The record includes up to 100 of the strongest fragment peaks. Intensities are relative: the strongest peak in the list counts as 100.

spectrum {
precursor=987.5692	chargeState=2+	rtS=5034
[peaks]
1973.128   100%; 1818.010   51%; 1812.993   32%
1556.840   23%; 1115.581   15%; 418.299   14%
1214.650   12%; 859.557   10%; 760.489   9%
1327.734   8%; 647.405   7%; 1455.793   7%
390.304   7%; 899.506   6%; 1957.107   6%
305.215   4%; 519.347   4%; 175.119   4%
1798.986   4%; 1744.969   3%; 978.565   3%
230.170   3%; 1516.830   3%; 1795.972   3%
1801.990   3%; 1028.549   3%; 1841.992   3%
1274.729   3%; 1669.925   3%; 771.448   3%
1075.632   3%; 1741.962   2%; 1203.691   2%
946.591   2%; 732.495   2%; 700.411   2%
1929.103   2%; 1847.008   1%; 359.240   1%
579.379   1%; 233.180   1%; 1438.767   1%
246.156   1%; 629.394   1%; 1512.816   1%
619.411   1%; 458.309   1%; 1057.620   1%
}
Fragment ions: 175.119: y1; 246.156: y2; 359.240: y3; 458.309: y4; 700.411: y6; 771.448: y7; 899.506: y8; 1028.549: y9; 1115.581: y10; 1214.650: y11; 1327.734: y12; 1455.793: y13; 1556.840: y14; 418.299: b1; 519.347: b2; 647.405: b3; 760.489: b4; 859.557: b5; 946.591: b6; 1075.632: b7; 1203.691: b8; 1274.729: b9; 1516.830: b11; 1438.767: y13-17; 629.394: b3-18; 1057.620: b7-18; 390.304: a1; 619.411: a3; 732.495: a4; 978.565: precursor-18^2; 305.215: whole tag
Proposed sequence: [TMTpro]-ITQLVSEQANQVLAR
Estimated confidence: 99%
Formula: C79[13C]7H149N23[15N]2O27
Theoretical neutral mass: 1973.1230 Da
Neutral mass: 1973.124 Da

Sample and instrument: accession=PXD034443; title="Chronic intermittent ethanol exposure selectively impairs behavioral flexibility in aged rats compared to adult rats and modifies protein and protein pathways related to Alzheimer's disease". The biological source of the sample is Rattus norvegicus. The sample: material: hippocampus; time: young adult (8 weeks old at start); tmt mix: ethanol gavage and water gavage rats; fraction: 11. The peptides result from digestion with trypsin. Run on Q Exactive HF.